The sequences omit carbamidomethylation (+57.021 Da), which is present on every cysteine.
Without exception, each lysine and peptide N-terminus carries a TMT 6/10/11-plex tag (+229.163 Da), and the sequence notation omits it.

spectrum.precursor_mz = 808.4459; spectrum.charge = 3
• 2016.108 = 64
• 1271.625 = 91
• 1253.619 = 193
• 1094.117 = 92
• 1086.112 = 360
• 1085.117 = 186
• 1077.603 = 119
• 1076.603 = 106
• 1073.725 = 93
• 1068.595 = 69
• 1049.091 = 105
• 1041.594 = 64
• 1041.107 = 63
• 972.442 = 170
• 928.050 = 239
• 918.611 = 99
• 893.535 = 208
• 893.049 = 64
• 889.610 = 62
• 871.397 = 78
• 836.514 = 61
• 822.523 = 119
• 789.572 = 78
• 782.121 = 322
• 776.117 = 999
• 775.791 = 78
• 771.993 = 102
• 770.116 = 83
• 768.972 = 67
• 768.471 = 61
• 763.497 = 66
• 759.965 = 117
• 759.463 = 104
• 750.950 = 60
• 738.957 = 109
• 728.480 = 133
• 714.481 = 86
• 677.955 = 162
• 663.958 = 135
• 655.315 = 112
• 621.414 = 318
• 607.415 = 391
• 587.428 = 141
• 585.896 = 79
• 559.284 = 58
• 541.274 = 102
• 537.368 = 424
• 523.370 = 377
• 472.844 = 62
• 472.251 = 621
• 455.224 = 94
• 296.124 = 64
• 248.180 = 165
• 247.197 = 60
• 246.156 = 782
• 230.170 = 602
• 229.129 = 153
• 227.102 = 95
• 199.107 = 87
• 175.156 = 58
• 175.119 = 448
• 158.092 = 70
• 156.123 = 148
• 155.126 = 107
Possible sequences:
* KKEPAITSQNS[Phospho]PEAR | high
Modifications: phosphorylation on S11
Calculated monoisotopic mass: 2422.3190 Da
Error: -1.3 ppm
Backbone bonds with an ion: 12 of 14
Protein's organism: Homo sapiens
Residues whose order the peaks leave open: Q9-N10, P12-E13
Fragment assignments:
y1-NH3 158.092
y1 175.119
y2-NH3 229.129
whole tag 230.170
y2 246.156
y4-NH3 455.224
y4 472.251
b2(2+) 472.844
b3(2+) 537.368
y5-H3PO4 541.274
b4(2+) 585.896
b1 587.428
b5(2+) 621.414
y6-H3PO4 655.315
b6(2+) 677.955
b7(2+) 728.480
b8(2+) 771.993
prec-H3PO4(3+) 775.791
b10(2+) 893.049
b3 1073.725

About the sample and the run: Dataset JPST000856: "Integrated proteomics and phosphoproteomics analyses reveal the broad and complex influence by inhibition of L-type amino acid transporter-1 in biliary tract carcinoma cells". Origin (species): Homo sapiens. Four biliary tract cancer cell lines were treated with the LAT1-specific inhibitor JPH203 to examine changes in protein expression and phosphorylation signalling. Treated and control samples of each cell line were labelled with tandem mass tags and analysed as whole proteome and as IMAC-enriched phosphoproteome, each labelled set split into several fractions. The sample: strain: HuCCT1; material: biliary tract cancer cells; extract: IMAC phosphopeptide enrichment. Enzyme used for proteolysis: trypsin. Mass spectrometer: Q Exactive.